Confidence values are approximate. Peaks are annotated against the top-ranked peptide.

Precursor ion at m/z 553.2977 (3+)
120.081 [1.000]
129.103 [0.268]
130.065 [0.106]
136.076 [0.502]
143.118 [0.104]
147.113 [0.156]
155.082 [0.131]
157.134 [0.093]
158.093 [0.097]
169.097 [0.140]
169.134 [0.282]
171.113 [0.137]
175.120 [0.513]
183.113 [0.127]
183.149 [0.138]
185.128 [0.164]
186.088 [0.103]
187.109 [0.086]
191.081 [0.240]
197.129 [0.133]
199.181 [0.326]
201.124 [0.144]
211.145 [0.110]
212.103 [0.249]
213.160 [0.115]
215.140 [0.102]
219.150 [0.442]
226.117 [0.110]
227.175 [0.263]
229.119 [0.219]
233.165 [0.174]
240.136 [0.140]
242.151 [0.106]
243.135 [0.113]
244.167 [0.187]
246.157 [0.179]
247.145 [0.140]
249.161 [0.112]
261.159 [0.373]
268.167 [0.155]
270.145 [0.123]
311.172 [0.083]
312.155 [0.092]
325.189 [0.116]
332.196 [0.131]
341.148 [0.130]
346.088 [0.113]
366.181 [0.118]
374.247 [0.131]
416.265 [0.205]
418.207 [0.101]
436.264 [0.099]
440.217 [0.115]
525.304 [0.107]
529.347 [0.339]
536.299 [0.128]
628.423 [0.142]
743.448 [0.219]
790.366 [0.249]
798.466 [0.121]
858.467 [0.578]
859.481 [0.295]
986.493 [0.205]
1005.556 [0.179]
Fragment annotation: 147.113: y1 +K, 261.159: y2 +N, 332.196: y3 +A, 790.366: y7, 986.493: y9 +PV, 227.175: b2 +II, 374.247: b3 +F, 129.103: y1-H2O, 199.181: a2, 325.189: internal QPV, 440.217: internal QPVD, 120.081: F immonium
Best hit: IIFLGQPVDDDIANK, probability 99%
Chemical formula: C75H120N18O24
Calculated monoisotopic mass: 1656.8723 Da
Backbone bonds with an ion: 7 of 14
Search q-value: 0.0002
Protein match: ATP-dependent Clp protease proteolytic subunit (clpP1, A0ABY3Z778)
Position in protein: 30-44
Protein's organism: Streptomyces rimosus
Measured neutral mass: 1656.871 Da
Order not fixed by the main ion series: L4-Q6, P7-V8, D9-I12

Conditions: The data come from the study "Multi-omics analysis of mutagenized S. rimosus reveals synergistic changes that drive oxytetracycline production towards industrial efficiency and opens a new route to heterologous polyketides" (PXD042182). The analysed material came from Streptomyces rimosus subsp. rimosus. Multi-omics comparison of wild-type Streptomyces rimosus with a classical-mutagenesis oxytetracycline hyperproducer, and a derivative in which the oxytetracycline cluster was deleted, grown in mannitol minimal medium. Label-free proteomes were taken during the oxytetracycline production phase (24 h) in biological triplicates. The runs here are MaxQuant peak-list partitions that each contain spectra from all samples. Sample details: material: cells. Protein digestion was performed with trypsin. The mass spectrometer used for acquisition was Q Exactive HF. Where isotope peaks gave a fragment's charge, it was converted to its singly charged m/z.